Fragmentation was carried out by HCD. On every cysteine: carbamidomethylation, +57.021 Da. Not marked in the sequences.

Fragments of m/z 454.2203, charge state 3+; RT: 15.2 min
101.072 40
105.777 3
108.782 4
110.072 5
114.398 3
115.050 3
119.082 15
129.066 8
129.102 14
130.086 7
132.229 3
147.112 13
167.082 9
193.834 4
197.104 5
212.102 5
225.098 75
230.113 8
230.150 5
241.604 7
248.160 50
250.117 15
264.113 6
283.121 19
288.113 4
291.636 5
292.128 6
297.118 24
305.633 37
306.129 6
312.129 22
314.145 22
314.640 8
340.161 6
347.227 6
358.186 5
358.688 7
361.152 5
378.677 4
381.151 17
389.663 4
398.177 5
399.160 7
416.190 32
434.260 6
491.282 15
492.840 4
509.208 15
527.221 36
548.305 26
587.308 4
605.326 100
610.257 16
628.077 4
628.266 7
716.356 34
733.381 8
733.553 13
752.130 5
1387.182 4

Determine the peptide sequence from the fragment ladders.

For the precursor at m/z 454.2203 in charge state 3+, the neutral mass is 1359.639 Da.

y-ion ladder, read starting at the C-terminus, from H2O plus a proton (19.018):
y1 147.112: +128.094 = K
y2 248.160: +101.048 = T
y3 347.227: +99.067 = V
y4 434.260: +87.033 = S
y5 491.282: +57.022 = G
y6 548.305: +57.023 = G
y7 605.326: +57.021 = G
y8 733.381: +128.055 = Q
From the final y ion to the full peptide (MH+): 627.27 = residues not identified by this step

b ladder as read from the N-terminus, with a proton (1.007) as the base:
b2 225.098: +224.091 = a gap consistent with H + S
b3 312.129: +87.031 = S
b4 399.160: +87.031 = S
b5 527.221: +128.061 = Q
b6 628.266: +101.045 = T

Sequence with mass gaps: <224.091>SSQTQGGGSVTK.

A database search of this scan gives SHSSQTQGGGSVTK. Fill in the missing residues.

224.091: SH, 224.091 by calculation
Whole peptide: calculated 1359.638 Da, measured 1359.639.

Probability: 0.99
Matched peaks: 147.11 (y1) | 248.16 (y2) | 347.23 (y3) | 434.26 (y4) | 491.28 (y5) | 548.31 (y6) | 605.33 (y7) | 733.38 (y8) | 225.10 (b2) | 312.13 (b3) | 399.16 (b4) | 527.22 (b5) | 264.11 (b5++) | 628.27 (b6) | 314.64 (b6++) | 129.10 (y1-H2O) | 130.09 (y1-NH3) | 230.15 (y2-H2O) | 587.31 (y7-H2O) | 716.36 (y8-NH3) | 358.19 (y8-H2O++) | 358.69 (y8-NH3++) | 381.15 (b4-H2O) | 509.21 (b5-H2O) | 610.26 (b6-H2O) | 305.63 (b6-H2O++) | 306.13 (b6-NH3++) | 398.18 (b8-H2O++) | 197.10 (a2) | 115.05 (GG internal) | 212.10 (QT-H2O internal) | 230.11 (QT internal) | 101.07 (imm(Q)) | 110.07 (imm(H))